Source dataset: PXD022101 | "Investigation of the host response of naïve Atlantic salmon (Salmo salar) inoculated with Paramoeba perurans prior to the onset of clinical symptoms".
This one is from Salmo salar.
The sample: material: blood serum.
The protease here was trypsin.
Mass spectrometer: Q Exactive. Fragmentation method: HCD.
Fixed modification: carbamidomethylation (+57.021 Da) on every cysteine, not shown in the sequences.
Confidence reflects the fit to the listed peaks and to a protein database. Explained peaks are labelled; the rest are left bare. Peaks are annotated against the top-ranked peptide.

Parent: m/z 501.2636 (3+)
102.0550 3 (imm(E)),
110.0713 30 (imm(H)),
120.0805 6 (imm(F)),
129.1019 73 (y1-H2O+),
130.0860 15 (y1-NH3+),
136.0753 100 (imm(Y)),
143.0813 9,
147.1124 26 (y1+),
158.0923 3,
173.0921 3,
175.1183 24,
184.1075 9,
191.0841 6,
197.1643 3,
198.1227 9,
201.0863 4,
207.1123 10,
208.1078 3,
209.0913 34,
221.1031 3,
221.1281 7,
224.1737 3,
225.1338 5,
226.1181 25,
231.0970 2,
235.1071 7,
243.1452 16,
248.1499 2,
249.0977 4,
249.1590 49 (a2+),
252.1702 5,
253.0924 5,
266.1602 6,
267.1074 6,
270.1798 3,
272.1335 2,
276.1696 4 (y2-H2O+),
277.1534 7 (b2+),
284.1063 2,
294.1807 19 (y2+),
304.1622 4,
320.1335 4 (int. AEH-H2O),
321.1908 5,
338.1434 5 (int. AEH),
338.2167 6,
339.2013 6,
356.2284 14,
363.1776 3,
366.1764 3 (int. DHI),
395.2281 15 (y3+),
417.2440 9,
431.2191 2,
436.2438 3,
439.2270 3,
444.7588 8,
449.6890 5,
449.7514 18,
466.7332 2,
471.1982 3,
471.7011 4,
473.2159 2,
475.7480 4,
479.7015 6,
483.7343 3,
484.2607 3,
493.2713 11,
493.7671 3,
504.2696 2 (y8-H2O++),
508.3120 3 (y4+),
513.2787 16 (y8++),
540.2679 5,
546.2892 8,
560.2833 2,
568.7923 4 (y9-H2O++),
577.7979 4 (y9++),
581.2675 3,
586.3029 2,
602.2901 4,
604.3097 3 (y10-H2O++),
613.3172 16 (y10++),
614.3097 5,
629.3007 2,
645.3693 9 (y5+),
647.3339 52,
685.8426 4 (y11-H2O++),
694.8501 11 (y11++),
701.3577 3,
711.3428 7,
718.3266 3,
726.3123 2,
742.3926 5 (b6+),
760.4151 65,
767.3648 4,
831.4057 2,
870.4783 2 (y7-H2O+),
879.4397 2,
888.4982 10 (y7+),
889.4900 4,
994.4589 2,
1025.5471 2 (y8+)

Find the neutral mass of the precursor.
1500.769 Da [(m/z − 1.00728) × 3].

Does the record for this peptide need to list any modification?
None to report.

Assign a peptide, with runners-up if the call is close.
LYAEHKDHITFK
Reliability: 0.99
Further peaks fit a co-eluting peptide: NKLTELER/2 at m/z 501.78, with y1+ (175.1183), b2+ (243.1452), y2+ (304.1622), b3+ (356.2284), y3+ (417.2440), y4+ (546.2892), y5+ (647.3339), y6+ (760.4151)